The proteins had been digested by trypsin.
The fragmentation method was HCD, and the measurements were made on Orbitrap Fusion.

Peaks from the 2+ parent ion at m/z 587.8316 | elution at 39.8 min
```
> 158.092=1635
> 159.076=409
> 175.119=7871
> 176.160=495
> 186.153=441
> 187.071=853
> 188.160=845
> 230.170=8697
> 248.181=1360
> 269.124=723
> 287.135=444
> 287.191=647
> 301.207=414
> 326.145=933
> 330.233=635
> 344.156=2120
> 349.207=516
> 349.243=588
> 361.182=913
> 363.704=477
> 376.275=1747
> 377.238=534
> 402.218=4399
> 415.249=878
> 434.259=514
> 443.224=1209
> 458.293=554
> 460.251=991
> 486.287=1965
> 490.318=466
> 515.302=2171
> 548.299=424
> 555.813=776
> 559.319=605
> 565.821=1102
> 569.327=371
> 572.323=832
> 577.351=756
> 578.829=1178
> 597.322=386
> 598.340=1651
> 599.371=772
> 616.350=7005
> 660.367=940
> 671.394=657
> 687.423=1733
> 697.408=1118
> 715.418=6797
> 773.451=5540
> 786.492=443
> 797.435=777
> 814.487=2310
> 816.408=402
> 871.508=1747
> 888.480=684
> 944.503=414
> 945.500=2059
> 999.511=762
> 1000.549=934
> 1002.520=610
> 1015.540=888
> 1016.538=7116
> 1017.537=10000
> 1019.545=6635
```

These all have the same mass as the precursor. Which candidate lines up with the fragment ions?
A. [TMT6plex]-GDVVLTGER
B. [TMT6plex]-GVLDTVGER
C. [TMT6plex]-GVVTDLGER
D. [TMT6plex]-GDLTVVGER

The peptide is [TMT6plex]-GDLTVVGER (D). Series b and y, matched ions: 9 for A, 9 for B, 7 for C and 15 for D.

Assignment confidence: good
Annotated peaks: 158.092 y_1-NH3; 159.076 GE-CO internal; 175.119 y_1; 187.071 GE internal; 230.170 tag ion; 287.135 y_2-NH3; 287.191 b_1; 344.156 y_3-NH3; 361.182 y_3; 402.218 b_2; 443.224 y_4-NH3; 460.251 y_4; 515.302 b_3; 559.319 y_5; 578.829 precursor-H2O++; 598.340 b_4-H2O; 616.350 b_4; 660.367 y_6; 687.423 a_5; 697.408 b_5-H2O; 715.418 b_5; 773.451 y_7; 786.492 a_6; 814.487 b_6; 871.508 b_7; 888.480 y_8; 1000.549 b_8